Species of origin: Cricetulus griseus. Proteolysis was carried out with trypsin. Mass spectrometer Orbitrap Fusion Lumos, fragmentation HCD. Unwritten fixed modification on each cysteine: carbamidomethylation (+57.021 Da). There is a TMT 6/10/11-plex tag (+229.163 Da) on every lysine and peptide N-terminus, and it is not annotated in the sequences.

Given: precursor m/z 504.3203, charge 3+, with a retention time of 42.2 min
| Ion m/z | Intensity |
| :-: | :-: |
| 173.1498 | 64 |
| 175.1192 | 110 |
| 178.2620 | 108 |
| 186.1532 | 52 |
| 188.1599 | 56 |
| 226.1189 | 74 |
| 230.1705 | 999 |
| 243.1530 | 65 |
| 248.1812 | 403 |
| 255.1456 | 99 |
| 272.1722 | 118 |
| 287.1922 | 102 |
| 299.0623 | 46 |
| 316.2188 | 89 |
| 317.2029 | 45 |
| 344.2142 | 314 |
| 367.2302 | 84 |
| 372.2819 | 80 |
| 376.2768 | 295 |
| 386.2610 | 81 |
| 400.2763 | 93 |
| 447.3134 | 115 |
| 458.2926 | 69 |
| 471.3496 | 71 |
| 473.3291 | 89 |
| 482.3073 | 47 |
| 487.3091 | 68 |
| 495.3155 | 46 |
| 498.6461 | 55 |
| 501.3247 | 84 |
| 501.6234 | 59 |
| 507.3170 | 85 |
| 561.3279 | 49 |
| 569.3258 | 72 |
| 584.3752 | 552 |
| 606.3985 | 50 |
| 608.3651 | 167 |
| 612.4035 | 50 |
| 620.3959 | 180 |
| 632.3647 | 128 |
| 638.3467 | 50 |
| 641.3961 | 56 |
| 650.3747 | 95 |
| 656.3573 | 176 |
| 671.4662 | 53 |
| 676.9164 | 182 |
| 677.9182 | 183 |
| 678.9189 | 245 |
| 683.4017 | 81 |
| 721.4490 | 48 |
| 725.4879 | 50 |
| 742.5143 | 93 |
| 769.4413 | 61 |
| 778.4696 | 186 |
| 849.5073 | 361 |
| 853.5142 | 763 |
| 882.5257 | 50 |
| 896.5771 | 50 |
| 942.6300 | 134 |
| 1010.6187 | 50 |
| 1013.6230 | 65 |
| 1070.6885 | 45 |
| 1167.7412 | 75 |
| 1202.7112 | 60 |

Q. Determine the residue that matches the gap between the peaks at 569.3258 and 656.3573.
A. It works out to 87.0315, which fits serine (S) (residue mass 87.0320).

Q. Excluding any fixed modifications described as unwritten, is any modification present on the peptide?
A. The answer is no.

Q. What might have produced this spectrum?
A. {"NPQSILKPR": 0.99}

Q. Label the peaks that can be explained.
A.
- 175.1192: y1
- 230.1705: tag ion
- 255.1456: y2-NH3
- 272.1722: y2
- 316.2188: a1
- 344.2142: b1
- 498.6461: p-NH3^3
- 569.3258: b3
- 584.3752: y8^2
- 612.4035: y3-NH3
- 620.3959: b7^2
- 638.3467: b4-H2O
- 656.3573: b4
- 671.4662: internal SILK
- 725.4879: y4-NH3
- 742.5143: y4
- 769.4413: b5
- 882.5257: b6
- 896.5771: internal PQSILK
- 942.6300: y6
- 1070.6885: y7
- 1167.7412: y8

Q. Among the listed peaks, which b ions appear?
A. b1, b3, b4, b5, b6 and b7.

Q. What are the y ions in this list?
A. y1, y2, y4, y6, y7 and y8.

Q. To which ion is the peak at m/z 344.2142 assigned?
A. The m/z 344.2142 peak is b1, meaning the first residue (N), charge 1+.

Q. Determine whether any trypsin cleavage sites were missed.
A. Count: 0.